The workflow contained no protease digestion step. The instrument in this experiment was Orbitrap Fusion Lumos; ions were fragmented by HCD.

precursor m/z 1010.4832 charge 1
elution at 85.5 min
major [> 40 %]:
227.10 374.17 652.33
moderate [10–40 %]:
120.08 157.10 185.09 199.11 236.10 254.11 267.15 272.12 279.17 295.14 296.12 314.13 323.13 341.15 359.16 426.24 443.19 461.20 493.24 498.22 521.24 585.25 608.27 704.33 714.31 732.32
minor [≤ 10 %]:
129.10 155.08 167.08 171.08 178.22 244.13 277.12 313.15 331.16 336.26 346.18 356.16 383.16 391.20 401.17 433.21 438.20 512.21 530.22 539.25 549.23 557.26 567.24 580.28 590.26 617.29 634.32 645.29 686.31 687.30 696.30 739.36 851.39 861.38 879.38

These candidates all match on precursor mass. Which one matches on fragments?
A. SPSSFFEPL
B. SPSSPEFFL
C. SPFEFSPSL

B, i.e. SPSSPEFFL.

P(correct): 0.99
Peak identities: {"y2": 279.17, "y3": 426.24, "y5": 652.33, "y6": 739.36, "b2": 185.09, "b3": 272.12, "b4": 359.16, "b6": 585.25, "b7": 732.32, "b8": 879.38, "y5-H2O": 634.32, "b4-H2O": 341.15, "b5-H2O": 438.20, "b6-H2O": 567.24, "b7-H2O": 714.31, "b8-H2O": 861.38, "a2": 157.10, "a3": 244.13, "a4": 331.16, "a6": 557.26, "a7": 704.33, "a8": 851.39, "SPE-H2O internal": 296.12, "SPE internal": 314.13, "PEF-H2O internal": 356.16, "PEF internal": 374.17, "SSPE internal": 401.17, "SPEF internal": 461.20, "PSSPE internal": 498.22, "PEFF internal": 521.24, "PSSPEF internal": 645.29, "immonium F": 120.08}